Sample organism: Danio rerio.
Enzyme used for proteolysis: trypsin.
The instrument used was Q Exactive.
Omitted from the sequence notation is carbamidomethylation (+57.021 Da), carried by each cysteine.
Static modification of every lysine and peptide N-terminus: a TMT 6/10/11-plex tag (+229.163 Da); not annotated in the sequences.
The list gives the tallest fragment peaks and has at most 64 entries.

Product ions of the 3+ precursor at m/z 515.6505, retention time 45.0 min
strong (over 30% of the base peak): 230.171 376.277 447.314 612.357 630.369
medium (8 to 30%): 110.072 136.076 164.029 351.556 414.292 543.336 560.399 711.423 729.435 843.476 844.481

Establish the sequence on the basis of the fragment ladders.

With a charge of 3+, the precursor at m/z 515.6505 amounts to 1543.930 Da as a neutral molecule.

y series (read from the C-terminus; start 19.018, water plus a proton):
y1 376.277: +357.259 = K(+229.16)
y2 447.314: +71.037 = A
y3 560.399: +113.085 = L/I
Delta (MH+ - last y): 984.54 = a gap (residues unknown)

The b ladder begins at 1.007 (a proton) and is read from the N-terminus:
b2 414.292: +413.285 = a gap that may be A + L/I, after taking off the terminal +229.16 (this step gives no order)
b3 543.336: +129.044 = E
b4 630.369: +87.033 = S
b5 729.435: +99.066 = V
b6 843.476: +114.041 = N

From b 843.476, y 560.399 and the neutral mass: 142.07 = tentatively A + A

So far the sequence reads (413.285 Da)ESVN(142.07 Da)LAK, with masses in place of the unread parts. I and L are not distinguished.

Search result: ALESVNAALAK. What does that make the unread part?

The gap of 413.285 is [TMT6plex]-AL, calculated 413.284.
The gap of 142.07 is AA, calculated 142.074.
Whole peptide: calculated 1543.934 Da, measured 1543.930.

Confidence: near certain, 99%
Explained peaks:
376.277 y1
447.314 y2
560.399 y3
414.292 b2
543.336 b3
630.369 b4
729.435 b5
843.476 b6
612.357 b4-18
711.423 b5-18
230.171 intact tag
844.481 b6+i